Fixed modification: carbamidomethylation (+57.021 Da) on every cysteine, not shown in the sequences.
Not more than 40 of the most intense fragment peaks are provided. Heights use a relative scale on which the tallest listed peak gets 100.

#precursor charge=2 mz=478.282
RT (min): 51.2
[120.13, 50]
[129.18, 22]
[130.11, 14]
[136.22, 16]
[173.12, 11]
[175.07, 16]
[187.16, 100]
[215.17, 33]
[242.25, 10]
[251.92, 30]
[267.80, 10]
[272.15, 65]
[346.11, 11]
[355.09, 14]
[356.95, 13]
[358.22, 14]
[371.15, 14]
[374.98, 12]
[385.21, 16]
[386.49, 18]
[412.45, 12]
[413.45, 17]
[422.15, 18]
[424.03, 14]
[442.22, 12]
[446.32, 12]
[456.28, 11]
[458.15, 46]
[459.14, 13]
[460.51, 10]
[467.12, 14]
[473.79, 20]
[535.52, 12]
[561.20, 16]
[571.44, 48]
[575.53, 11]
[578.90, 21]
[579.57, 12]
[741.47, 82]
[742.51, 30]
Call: TLGLLGEPR
ID confidence: near certain
Monoisotopic mass: 954.5498 Da | Matched intensity: 49% | Cleavages seen: 4 of 8 | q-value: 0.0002 | Source protein: Potassium-transporting ATPase KdpC subunit (kdpC, A9VZA4) | Residues: 177-185 | Residues whose order the peaks leave open: T1-L2, G3-L4, G6-P8
Annotated peaks:
175.07  y1
187.16  a2
215.17  b2
272.15  y2 or b3
385.21  b4
458.15  y4
459.14  y4 13C
571.44  y5
741.47  y7
742.51  y7 13C

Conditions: Organism of origin: Methylorubrum extorquens PA1. Experimental condition: strain: PA1; material: bacterial cells; setting: in planta (Arabidopsis thaliana phyllosphere). Protease for the digest: trypsin. Fragmentation: HCD; instrument: Orbitrap Fusion. Fragment tolerance: 0.5 m/z.